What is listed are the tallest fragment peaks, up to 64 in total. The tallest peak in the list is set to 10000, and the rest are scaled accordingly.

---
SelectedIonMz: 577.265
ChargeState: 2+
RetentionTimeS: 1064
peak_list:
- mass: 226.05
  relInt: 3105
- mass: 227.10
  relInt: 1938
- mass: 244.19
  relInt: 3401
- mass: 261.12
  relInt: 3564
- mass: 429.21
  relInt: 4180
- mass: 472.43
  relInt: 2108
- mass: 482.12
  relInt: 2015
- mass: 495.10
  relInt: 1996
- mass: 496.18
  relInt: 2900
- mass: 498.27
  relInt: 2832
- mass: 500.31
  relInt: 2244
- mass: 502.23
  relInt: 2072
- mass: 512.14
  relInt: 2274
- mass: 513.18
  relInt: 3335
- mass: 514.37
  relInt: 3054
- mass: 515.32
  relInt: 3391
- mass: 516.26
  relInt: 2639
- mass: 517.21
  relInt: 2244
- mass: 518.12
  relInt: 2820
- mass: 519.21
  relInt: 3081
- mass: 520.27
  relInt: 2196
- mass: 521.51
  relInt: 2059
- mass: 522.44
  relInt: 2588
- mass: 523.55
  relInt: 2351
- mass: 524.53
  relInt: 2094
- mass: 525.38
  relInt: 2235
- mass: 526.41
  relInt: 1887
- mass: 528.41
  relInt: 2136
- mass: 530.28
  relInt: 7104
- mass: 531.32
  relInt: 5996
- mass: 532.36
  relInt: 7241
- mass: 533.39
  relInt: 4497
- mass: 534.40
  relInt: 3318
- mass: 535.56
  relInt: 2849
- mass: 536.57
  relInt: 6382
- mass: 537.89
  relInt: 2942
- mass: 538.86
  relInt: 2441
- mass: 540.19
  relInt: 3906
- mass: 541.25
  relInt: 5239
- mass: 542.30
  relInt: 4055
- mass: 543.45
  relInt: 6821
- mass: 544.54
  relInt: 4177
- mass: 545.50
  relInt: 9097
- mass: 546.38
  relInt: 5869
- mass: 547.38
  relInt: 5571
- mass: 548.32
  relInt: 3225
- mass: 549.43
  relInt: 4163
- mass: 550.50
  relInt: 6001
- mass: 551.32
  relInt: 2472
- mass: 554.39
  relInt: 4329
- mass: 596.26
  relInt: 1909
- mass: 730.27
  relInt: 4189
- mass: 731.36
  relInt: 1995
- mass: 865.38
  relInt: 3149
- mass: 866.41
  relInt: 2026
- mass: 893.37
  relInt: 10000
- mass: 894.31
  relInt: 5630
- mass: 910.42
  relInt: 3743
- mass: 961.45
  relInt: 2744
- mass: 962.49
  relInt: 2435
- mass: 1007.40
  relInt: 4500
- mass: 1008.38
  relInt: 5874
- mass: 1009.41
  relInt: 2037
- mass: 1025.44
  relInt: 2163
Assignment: SRGQES(+27.99)GYNK (good)
Mods: formylation on S6; Chemical formula: C46H72N16O19; Monoisotopic mass: 1152.5160 Da; Protein match: Uncharacterized protein (TCDM_06825, V5BFQ6); Organism: Trypanosoma cruzi
Peak annotations: 244.19 [b(2)], 261.12 [y(2)], 429.21 [b(4)], 596.26 [y(5)], 730.27 [b(7)], 731.36 [b(7) M+1], 893.37 [b(8)], 894.31 [b(8) M+1], 910.42 [y(8)], 1007.40 [b(9)]

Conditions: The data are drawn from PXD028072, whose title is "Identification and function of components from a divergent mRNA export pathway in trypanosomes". The origin of the sample is Trypanosoma cruzi Dm28c. Proteolytic enzyme: trypsin. Spectra from LTQ Orbitrap XL ETD. The fragment scans are low resolution (about ±0.5 m/z).